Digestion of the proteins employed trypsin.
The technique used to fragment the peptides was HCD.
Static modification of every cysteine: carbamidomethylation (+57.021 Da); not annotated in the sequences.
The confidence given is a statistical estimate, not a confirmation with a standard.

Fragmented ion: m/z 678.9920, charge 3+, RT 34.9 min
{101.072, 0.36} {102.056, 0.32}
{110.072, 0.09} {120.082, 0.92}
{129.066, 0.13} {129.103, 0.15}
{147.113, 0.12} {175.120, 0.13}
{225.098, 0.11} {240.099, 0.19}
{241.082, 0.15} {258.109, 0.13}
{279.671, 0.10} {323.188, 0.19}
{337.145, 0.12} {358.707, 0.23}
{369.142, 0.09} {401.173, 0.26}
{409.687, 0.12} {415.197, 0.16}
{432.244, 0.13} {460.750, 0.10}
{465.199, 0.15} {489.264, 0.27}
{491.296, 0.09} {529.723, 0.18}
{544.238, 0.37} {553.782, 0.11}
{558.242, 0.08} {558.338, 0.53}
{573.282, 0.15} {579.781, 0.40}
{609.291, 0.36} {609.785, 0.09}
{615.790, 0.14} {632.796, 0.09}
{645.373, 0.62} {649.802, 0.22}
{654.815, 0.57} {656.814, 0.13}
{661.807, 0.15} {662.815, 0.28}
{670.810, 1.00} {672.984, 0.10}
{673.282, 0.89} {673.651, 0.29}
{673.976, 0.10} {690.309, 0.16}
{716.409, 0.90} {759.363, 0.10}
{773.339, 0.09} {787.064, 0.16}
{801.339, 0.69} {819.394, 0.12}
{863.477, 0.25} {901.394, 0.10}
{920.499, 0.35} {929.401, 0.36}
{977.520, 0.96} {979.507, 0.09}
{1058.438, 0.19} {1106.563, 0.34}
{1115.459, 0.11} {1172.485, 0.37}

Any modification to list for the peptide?
No, there is none to report.

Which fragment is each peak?
101.072 immonium Q; 102.056 immonium E; 120.082 immonium F; 129.103 y1-H2O; 147.113 y1; 240.099 internal-EQ-H2O; 258.109 internal-EQ; 279.671 y5++; 323.188 y6++; 337.145 b5++; 358.707 y7++; 401.173 b6++; 415.197 b3; 432.244 y8++; 460.750 y9++; 465.199 b7++; 489.264 y10++; 529.723 b8++; 544.238 b4; 553.782 y11++; 558.242 b9++; 558.338 y5; 645.373 y6; 672.984 precursor-H2O+++; 673.282 b5; 716.409 y7; 801.339 b6; 863.477 y8; 920.499 y9; 929.401 b7; 977.520 y10; 1058.438 b8; 1106.563 y11; 1115.459 b9; 1172.485 b10

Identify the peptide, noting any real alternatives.
REEEEQQEGGFASPRTGK, very strong, 99%

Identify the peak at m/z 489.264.
Peak at m/z 489.264, assigned y10++: the last 10 residues (GGFASPRTGK), charge 2+.

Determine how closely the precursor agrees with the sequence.
The deviation from the calculated m/z of 678.9874 is +6.8 ppm.